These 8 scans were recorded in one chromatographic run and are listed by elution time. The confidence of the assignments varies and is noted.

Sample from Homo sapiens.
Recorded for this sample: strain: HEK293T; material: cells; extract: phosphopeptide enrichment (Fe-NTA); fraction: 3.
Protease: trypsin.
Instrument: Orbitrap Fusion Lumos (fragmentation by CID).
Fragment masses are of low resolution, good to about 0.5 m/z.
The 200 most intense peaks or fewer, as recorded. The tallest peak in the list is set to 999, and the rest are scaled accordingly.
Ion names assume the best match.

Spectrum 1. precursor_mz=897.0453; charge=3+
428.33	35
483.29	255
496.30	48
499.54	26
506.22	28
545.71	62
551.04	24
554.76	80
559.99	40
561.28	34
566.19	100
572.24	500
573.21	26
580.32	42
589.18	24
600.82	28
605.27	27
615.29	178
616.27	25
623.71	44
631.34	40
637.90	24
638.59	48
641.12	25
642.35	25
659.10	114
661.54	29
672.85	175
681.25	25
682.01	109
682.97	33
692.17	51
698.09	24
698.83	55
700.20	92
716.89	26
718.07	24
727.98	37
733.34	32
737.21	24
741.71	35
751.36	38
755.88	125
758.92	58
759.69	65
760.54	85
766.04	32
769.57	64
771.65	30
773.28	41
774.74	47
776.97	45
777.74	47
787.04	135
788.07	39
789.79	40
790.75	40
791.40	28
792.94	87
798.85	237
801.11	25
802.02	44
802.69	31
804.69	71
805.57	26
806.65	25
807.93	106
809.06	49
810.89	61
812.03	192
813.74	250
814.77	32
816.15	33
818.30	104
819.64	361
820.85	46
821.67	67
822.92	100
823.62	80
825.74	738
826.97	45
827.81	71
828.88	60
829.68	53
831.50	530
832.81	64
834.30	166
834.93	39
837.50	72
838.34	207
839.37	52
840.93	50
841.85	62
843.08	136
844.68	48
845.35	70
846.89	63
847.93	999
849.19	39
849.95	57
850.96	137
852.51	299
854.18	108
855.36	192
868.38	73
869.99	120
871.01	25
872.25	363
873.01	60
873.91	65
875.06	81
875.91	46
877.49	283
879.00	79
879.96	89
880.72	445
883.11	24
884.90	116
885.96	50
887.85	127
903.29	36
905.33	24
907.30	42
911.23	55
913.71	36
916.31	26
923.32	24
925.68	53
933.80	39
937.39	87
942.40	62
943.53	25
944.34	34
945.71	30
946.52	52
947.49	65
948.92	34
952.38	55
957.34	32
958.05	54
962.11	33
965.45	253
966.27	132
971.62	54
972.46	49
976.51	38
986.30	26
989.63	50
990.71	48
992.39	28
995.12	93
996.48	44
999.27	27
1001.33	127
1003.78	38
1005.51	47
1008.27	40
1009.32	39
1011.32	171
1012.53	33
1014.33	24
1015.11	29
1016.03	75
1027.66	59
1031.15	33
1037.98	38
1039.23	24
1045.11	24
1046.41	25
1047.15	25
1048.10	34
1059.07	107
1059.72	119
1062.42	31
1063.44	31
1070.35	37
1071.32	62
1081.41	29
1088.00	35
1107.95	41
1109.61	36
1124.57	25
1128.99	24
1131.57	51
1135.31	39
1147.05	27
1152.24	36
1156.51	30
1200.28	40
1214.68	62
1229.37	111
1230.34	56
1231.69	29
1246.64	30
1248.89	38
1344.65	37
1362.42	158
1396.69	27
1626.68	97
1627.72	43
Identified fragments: 572.24 is y6, 700.20 is y7, 868.38 is y9, 965.45 is y10, 483.29 is y10^2, 1229.37 is y12, 615.29 is y12^2, 496.30 is b2, 659.10 is b3, 855.36 is b5, 942.40 is b6, 1059.72 is b16^2, 825.74 is y16-H3PO4^2, 1011.32 is b7-H3PO4, 554.76 is b8-H3PO4^2, 1362.42 is b10-H3PO4, 682.01 is b10-H3PO4^2, 1626.68 is b12-H3PO4, 813.74 is b12-H3PO4^2, 1059.07 is b17-H3PO4^2, 573.21 is y6 M+1, 943.53 is b6 M+1, 966.27 is y10 M+1, 1230.34 is y12 M+1, 1627.72 is b12-H3PO4 M+1
Likeliest peptide: [TMT6plex]-EHYPVSS[Phospho]PSS[Phospho]PS[Phospho]PPAQPGGVSR 60%; or [TMT6plex]-EHYPVSS[Phospho]PS[Phospho]SPS[Phospho]PPAQPGGVSR 10%; or [TMT6plex]-EHYPVS[Phospho]SPSS[Phospho]PS[Phospho]PPAQPGGVSR 10%; or [TMT6plex]-EHYPVSSPS[Phospho]S[Phospho]PS[Phospho]PPAQPGGVSR 5%
The fragments leave the site open.

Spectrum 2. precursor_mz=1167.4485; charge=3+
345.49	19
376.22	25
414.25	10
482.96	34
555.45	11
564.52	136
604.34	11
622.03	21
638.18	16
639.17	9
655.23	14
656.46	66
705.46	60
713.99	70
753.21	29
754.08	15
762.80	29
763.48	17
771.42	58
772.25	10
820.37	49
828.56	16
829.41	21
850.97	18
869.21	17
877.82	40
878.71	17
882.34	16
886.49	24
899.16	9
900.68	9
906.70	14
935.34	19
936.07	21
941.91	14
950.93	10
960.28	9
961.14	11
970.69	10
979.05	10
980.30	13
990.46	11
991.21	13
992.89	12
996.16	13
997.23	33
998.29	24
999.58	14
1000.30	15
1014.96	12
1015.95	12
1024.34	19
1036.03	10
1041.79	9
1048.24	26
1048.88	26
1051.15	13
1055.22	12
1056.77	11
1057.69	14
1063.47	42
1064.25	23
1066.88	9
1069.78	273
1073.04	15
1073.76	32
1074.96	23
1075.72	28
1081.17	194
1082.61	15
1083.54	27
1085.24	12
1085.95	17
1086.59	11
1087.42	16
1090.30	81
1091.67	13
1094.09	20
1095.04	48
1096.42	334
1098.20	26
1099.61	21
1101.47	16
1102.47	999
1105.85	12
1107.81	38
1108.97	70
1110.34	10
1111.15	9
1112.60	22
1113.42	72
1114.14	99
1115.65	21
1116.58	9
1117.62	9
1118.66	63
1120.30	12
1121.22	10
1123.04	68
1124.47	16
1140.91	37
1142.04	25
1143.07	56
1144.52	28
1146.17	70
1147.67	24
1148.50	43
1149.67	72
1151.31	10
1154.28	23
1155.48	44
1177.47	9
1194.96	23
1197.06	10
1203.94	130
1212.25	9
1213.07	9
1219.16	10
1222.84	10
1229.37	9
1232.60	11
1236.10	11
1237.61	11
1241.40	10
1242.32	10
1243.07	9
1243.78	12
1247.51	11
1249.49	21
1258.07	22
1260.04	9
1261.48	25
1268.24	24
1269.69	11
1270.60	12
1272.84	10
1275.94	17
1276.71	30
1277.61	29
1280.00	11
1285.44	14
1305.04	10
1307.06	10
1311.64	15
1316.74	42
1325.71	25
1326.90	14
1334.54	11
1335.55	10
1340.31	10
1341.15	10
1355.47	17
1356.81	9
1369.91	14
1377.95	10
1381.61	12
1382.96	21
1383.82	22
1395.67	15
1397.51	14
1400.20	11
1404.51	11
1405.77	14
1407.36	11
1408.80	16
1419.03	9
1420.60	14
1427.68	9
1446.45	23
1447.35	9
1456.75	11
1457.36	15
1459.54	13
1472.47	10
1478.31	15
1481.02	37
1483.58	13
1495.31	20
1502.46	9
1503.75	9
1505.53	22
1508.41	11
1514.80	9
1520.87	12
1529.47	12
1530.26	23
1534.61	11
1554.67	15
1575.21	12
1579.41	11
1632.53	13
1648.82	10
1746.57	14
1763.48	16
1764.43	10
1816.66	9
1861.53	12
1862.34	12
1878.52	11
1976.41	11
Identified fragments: 376.22 is y1, 482.96 is y5^2, 564.52 is y6^2, 705.46 is y8^2, 877.82 is y11^2, 1073.76 is y14^2, 1203.94 is y16^2, 1325.71 is y18^2, 656.46 is y8-H3PO4^2, 713.99 is y9-H3PO4^2, 771.42 is y10-H3PO4^2, 886.49 is y12-H3PO4^2, 1276.71 is y18-H3PO4^2, 753.21 is b5-H3PO4, 1144.52 is b8-H3PO4, 1081.17 is y15-H3PO4^2 or b16-H3PO4^2, 754.08 is b5-H3PO4 M+1
Likeliest peptide: [TMT6plex]-DS[Phospho]GS[Phospho]DEDFLM[Oxidation]EDDDDS[Phospho]DYGSSK[TMT6plex]K[TMT6plex] 75%; or [TMT6plex]-DS[Phospho]GS[Phospho]DEDFLM[Oxidation]EDDDDSDYGSS[Phospho]K[TMT6plex]K[TMT6plex] 15%; or [TMT6plex]-DS[Phospho]GS[Phospho]DEDFLM[Oxidation]EDDDDSDYGS[Phospho]SK[TMT6plex]K[TMT6plex] 5%
The fragments leave the site open.

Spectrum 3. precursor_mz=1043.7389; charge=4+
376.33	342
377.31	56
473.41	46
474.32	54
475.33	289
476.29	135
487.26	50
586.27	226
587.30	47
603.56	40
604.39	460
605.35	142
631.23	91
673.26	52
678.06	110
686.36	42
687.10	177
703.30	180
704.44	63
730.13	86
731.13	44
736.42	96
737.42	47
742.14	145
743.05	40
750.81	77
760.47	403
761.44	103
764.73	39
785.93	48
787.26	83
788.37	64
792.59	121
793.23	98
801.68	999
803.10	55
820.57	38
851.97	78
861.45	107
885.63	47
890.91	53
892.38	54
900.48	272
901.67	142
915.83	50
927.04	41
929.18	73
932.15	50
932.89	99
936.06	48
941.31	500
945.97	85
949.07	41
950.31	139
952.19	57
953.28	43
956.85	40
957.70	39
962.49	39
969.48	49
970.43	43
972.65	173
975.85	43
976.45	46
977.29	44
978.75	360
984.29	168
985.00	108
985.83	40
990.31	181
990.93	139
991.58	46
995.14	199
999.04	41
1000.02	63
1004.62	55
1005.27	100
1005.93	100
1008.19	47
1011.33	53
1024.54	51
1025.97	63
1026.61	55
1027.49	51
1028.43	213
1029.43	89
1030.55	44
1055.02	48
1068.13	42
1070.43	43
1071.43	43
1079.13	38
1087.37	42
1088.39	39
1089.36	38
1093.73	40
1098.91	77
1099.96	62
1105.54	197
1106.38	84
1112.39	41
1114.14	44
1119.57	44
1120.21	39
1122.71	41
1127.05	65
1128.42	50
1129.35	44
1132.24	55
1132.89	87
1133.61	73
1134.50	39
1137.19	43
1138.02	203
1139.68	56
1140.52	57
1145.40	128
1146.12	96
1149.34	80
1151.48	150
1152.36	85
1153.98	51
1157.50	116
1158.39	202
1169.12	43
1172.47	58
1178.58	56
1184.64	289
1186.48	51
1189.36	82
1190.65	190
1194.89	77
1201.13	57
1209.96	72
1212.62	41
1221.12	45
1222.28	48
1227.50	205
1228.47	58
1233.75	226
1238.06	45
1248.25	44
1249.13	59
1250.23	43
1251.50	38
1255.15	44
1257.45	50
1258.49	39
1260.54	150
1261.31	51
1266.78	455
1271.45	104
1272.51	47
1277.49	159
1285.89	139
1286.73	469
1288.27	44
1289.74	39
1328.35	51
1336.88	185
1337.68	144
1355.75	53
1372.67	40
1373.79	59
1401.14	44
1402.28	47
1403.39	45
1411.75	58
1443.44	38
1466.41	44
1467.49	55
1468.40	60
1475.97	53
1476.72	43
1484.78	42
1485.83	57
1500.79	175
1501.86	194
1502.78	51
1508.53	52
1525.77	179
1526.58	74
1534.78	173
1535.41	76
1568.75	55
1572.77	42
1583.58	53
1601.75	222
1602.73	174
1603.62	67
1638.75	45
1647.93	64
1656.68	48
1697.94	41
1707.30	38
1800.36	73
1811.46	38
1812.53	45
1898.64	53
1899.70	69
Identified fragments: 376.33 is y1, 475.33 is y2, 604.39 is y3, 703.30 is y4, 760.47 is y5, 861.45 is y6, 1105.54 is y8, 1285.89 is y20^2, 1336.88 is y21^2, 487.26 is b3, 586.27 is b4, 673.26 is b5, 900.48 is b7, 1028.43 is b8, 1157.50 is b9, 1271.45 is b10, 1372.67 is b11, 1500.79 is b12, 1601.75 is b13, 801.68 is b13^2, 1140.52 is b9-NH3, 941.31 is b16-H2O^2, 377.31 is y1 M+1, 605.35 is y3 M+1, 704.44 is y4 M+1, 761.44 is y5 M+1, 901.67 is b7 M+1, 1029.43 is b8 M+1, 1106.38 is y8 M+1, 1272.51 is b10 M+1, 1501.86 is b12 M+1, 1602.73 is b13 M+1
Likeliest peptide: [TMT6plex]-GEAVSNIQENTQTPTVQEES[Phospho]EEEEVDETGVEVK[TMT6plex] 70%; or [TMT6plex]-GEAVSNIQENTQTPT[Phospho]VQEESEEEEVDETGVEVK[TMT6plex] 20%; or [TMT6plex]-GEAVSNIQENTQT[Phospho]PTVQEESEEEEVDETGVEVK[TMT6plex] 5%
The fragments leave the site open.

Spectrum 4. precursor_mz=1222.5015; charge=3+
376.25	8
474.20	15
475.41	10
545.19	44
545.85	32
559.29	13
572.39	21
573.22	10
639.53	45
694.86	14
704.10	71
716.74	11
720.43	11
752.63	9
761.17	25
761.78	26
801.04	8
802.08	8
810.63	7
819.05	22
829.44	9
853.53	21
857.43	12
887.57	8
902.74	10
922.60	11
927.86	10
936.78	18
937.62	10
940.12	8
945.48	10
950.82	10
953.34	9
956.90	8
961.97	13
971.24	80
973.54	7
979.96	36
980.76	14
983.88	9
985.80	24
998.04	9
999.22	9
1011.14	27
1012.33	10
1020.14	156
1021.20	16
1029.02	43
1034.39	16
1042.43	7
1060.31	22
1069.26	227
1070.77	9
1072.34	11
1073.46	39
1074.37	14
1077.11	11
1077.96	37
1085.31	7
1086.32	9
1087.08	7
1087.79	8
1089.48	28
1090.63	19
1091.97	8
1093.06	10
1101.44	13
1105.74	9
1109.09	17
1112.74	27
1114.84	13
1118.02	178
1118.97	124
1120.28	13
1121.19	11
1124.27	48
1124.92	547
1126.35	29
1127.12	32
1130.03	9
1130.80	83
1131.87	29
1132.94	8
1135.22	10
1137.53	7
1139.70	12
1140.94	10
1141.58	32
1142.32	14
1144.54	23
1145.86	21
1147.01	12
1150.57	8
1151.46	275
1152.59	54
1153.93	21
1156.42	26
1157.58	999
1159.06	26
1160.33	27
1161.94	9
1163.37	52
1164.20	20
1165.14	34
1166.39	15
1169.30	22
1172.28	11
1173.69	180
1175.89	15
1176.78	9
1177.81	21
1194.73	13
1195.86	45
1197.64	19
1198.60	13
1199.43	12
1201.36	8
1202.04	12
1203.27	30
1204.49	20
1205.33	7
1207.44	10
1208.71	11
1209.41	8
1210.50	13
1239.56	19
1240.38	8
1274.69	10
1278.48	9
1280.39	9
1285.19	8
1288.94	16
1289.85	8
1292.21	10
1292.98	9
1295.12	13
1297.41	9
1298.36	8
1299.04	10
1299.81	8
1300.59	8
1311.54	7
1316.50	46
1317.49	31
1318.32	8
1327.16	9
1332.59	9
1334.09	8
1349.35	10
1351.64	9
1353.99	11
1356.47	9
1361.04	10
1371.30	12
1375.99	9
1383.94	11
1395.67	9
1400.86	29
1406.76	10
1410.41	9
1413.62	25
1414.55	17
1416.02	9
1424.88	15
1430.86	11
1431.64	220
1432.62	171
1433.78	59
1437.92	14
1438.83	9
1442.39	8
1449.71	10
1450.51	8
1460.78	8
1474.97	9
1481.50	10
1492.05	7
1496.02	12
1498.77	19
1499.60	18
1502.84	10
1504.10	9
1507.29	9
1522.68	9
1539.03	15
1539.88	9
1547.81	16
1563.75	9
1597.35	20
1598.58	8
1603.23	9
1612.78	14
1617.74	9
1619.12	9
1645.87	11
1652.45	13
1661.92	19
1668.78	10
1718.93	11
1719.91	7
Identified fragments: 572.39 is y3, 1089.48 is y7, 639.53 is y9^2, 704.10 is y10^2, 819.05 is y12^2, 985.80 is y14^2, 1118.02 is y16^2, 1073.46 is b7, 1316.50 is b9, 1431.64 is b10, 1130.80 is b16^2, 853.53 is y13-H3PO4^2, 1020.14 is y15-H3PO4^2, 1126.35 is y17-H3PO4^2, 1413.62 is b10-H2O, 1145.86 is b17-H3PO4^2, 1069.26 is y15^2 or y16-H3PO4^2, 1074.37 is b7 M+1, 1090.63 is y7 M+1, 1317.49 is b9 M+1, 1414.55 is b10-H2O M+1, 1432.62 is b10 M+1
Likeliest peptide: [TMT6plex]-DEVFHTDQDDPS[Phospho]S[Phospho]S[Phospho]DDEGMPYTRPVK[TMT6plex] 98%
PTMs: a TMT 6/10/11-plex tag on the N-terminus, phosphorylation on S12, phosphorylation on S13, phosphorylation on S14 and a TMT 6/10/11-plex tag on K26
Calculated mass: 3664.4761 Da
Precursor mass error: +1.8 ppm

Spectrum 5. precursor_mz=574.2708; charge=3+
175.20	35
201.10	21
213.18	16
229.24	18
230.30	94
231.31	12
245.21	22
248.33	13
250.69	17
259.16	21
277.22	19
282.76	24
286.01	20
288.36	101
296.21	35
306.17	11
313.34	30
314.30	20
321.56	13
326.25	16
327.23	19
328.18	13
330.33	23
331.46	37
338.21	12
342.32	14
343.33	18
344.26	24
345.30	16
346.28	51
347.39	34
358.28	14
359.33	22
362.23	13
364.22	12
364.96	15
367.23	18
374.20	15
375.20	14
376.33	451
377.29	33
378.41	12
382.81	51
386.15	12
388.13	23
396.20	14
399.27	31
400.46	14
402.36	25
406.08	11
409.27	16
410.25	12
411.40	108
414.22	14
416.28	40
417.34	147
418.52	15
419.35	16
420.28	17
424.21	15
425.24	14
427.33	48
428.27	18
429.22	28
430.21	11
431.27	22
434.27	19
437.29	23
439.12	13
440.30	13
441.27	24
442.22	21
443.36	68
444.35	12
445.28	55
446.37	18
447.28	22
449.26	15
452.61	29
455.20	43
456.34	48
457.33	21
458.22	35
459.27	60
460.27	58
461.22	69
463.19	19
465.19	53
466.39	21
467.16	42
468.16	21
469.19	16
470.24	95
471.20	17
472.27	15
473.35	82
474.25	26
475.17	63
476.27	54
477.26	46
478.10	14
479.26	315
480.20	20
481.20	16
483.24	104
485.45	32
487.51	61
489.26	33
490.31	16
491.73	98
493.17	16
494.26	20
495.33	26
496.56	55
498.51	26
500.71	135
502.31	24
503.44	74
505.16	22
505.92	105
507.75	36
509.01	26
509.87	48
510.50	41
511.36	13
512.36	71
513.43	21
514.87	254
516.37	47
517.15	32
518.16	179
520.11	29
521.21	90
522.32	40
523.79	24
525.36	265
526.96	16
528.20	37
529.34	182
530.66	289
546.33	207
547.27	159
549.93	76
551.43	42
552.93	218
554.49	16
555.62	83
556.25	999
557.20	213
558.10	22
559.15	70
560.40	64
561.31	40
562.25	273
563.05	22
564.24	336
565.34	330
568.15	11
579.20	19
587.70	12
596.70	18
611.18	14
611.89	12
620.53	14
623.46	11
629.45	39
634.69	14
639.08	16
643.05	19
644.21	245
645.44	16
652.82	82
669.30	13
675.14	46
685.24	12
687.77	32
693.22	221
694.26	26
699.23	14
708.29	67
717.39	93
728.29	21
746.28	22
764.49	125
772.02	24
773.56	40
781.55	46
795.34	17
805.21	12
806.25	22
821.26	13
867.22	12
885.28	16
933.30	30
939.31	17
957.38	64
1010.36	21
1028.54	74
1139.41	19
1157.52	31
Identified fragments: 175.20 is y1, 288.36 is y2, 417.34 is y3, 564.24 is y4, 693.22 is y5, 764.49 is y6, 416.28 is b1, 529.34 is b2, 773.56 is b4, 957.38 is b6, 479.26 is b6^2, 1028.54 is b7, 514.87 is b7^2, 1157.52 is b8, 652.82 is b9^2, 717.39 is b10^2, 546.33 is y4-H2O, 470.24 is b6-H2O^2, 505.92 is b7-H2O^2, 418.52 is y3 M+1, 694.26 is y5 M+1
Likeliest peptide: [TMT6plex]-WLDES[Dehydrated]DAEM[Oxidation]ELR 75%; or [TMT6plex]-WLDESD[Dehydrated]AEM[Oxidation]ELR 10%
The fragments leave the site open.

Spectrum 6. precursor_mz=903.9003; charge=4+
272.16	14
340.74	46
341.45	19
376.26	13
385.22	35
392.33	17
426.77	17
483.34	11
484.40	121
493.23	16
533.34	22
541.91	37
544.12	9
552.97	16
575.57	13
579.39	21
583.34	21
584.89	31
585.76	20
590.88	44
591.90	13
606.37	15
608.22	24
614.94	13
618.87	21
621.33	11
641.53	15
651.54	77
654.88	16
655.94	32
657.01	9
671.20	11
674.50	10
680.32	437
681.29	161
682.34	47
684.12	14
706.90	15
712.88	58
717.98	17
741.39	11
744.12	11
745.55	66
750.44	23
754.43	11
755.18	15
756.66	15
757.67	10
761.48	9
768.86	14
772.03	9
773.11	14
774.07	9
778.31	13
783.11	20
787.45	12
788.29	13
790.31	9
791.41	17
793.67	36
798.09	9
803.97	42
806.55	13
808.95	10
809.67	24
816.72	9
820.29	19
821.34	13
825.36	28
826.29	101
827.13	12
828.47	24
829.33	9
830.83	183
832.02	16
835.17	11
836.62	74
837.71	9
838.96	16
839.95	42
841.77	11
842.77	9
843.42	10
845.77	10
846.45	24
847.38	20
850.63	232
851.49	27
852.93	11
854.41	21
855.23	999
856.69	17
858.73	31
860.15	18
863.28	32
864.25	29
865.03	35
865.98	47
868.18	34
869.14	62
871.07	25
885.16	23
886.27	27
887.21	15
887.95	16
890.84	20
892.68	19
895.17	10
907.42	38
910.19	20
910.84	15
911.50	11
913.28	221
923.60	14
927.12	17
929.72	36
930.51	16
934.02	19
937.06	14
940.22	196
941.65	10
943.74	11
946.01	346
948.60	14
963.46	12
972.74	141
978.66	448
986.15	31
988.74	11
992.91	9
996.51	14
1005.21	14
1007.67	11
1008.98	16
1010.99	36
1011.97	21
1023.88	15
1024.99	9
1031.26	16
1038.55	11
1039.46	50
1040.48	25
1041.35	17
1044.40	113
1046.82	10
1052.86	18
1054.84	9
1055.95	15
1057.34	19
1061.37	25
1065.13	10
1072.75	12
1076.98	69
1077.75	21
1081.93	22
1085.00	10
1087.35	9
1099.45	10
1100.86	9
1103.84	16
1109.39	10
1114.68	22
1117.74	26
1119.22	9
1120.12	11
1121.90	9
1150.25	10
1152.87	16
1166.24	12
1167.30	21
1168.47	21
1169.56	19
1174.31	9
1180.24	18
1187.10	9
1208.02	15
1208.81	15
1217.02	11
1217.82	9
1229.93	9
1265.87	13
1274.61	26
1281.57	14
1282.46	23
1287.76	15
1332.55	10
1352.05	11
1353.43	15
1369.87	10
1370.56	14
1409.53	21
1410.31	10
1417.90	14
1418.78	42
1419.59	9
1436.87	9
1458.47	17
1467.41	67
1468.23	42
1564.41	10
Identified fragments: 385.22 is y3, 583.34 is y5, 680.32 is y6, 1039.46 is y9, 1274.61 is y19^2, 978.66 is b19^3, 541.91 is b7-H3PO4^2, 828.47 is b10-H3PO4^2, 826.29 is b16-H3PO4^3, 946.01 is b19-H3PO4^3, 484.40 is y4 or b6-H3PO4^2, 972.74 is b19-NH3^3 or b19-H2O^3, 681.29 is y6 M+1, 1040.48 is y9 M+1
Likeliest peptide: [TMT6plex]-RNPWS[Phospho]DDESK[TMT6plex]S[Phospho]ES[Phospho]DLEETEPVVIPR 50%; or [TMT6plex]-RNPWS[Phospho]DDES[Phospho]K[TMT6plex]SES[Phospho]DLEETEPVVIPR 25%; or [TMT6plex]-RNPWS[Phospho]DDES[Phospho]K[TMT6plex]S[Phospho]ESDLEETEPVVIPR 15%
The fragments leave the site open.

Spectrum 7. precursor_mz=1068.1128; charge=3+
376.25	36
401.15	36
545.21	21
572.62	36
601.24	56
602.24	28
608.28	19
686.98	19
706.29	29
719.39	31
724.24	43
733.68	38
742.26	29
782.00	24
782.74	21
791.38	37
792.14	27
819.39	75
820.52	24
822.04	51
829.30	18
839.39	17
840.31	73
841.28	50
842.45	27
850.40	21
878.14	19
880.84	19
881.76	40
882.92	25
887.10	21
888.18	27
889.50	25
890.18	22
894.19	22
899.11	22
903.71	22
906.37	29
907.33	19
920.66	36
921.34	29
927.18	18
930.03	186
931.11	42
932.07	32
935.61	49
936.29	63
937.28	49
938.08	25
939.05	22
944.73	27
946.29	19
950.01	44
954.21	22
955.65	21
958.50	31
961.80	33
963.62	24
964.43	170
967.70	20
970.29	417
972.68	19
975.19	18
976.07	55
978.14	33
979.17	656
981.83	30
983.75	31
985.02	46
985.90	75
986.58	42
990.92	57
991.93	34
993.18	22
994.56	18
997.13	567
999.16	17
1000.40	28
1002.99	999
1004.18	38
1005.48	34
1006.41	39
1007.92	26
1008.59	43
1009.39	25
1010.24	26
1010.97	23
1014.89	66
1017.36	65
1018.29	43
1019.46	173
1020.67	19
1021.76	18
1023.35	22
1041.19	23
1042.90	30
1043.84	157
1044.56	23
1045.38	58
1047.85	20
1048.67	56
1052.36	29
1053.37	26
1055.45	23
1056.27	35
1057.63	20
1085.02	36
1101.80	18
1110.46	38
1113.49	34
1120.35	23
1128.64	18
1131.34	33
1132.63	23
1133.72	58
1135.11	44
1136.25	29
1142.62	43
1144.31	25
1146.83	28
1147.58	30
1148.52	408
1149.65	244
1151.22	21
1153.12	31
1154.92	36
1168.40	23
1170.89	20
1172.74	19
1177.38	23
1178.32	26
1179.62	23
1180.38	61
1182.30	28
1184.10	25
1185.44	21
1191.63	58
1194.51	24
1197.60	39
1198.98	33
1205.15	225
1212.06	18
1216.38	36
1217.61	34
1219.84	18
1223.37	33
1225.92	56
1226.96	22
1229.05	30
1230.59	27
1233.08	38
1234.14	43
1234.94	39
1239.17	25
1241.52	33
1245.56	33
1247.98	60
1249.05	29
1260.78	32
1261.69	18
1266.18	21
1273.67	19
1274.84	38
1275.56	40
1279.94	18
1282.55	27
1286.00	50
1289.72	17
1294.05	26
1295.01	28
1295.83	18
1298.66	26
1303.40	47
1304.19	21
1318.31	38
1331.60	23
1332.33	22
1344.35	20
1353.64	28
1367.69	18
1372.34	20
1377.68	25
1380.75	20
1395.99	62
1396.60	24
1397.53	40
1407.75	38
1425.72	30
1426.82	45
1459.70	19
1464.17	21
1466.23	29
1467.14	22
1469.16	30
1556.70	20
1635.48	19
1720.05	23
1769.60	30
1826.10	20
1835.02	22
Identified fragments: 401.15 is y3, 1332.33 is y10, 819.39 is b5, 1148.52 is b8, 724.24 is y6-H3PO4, 970.29 is y15-H2O^2, 979.17 is y15^2 or y16-H3PO4^2, 820.52 is b5 M+1, 1149.65 is b8 M+1
Likeliest peptide: [TMT6plex]-ELAYLSELPPT[Phospho]PLHVS[Phospho]EDS[Phospho]SS[Phospho]PER 45%; or [TMT6plex]-ELAYLSELPPT[Phospho]PLHVS[Phospho]EDSS[Phospho]S[Phospho]PER 45%; or [TMT6plex]-ELAYLSELPPT[Phospho]PLHVS[Phospho]EDS[Phospho]S[Phospho]SPER 5%
The fragments leave the site open.

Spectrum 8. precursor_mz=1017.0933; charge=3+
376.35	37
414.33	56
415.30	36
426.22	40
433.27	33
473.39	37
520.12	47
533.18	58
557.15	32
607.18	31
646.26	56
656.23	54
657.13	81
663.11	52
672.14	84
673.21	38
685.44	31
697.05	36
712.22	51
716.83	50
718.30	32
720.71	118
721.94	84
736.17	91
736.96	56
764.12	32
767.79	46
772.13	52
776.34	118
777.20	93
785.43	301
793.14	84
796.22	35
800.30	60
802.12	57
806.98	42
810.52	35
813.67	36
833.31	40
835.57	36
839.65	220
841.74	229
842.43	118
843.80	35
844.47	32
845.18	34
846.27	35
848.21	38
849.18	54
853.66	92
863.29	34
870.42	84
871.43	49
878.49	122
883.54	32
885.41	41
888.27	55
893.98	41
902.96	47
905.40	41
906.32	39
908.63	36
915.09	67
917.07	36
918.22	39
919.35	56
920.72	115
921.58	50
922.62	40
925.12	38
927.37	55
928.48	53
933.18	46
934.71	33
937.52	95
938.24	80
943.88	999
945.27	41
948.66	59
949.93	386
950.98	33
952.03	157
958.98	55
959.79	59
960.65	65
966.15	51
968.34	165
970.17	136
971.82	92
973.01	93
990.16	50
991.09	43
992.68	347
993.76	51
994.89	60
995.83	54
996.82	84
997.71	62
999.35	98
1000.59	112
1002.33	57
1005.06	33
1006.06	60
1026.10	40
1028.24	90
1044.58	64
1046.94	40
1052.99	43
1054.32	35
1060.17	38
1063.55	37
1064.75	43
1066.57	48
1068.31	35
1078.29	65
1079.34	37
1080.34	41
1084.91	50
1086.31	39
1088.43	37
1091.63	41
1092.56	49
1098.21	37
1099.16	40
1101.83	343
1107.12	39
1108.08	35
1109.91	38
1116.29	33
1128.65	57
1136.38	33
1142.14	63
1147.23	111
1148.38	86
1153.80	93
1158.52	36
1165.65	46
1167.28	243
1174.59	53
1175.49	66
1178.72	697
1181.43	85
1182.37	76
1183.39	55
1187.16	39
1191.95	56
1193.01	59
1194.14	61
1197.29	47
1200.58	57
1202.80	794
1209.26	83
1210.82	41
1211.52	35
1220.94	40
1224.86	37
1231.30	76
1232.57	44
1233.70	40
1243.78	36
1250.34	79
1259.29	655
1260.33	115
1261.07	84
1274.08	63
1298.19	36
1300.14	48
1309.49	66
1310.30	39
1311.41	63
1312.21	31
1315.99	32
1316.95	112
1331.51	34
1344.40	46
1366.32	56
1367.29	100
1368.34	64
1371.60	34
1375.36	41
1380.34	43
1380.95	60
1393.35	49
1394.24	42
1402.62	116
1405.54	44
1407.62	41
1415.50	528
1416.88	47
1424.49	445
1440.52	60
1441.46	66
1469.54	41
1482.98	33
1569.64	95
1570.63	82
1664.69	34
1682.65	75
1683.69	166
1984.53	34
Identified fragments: 533.18 is y5, 646.26 is y6, 1066.57 is y10, 414.33 is b2, 657.13 is b5, 1440.52 is b11, 1569.64 is b12, 785.43 is b12^2, 1682.65 is b13, 841.74 is b13^2, 870.42 is b14^2, 992.68 is b16^2, 1028.24 is b17^2, 1101.83 is b18^2, 1167.28 is b19^2, 1202.80 is b20^2, 1259.29 is b21^2, 1316.95 is b22^2, 1424.49 is b24^2, 793.14 is b13-H3PO4^2, 943.88 is b16-H3PO4^2, 1153.80 is b20-H3PO4^2, 1415.50 is b24-H2O^2, 1441.46 is b11 M+1, 1570.63 is b12 M+1
Likeliest peptide: [TMT6plex]-ALGGEDS[Phospho]ENEEELGDEAM[Oxidation]MALDQSLA 60%; or [TMT6plex]-ALGGEDS[Phospho]ENEEELGDEAMM[Oxidation]ALDQSLA 30%
The fragments leave the site open.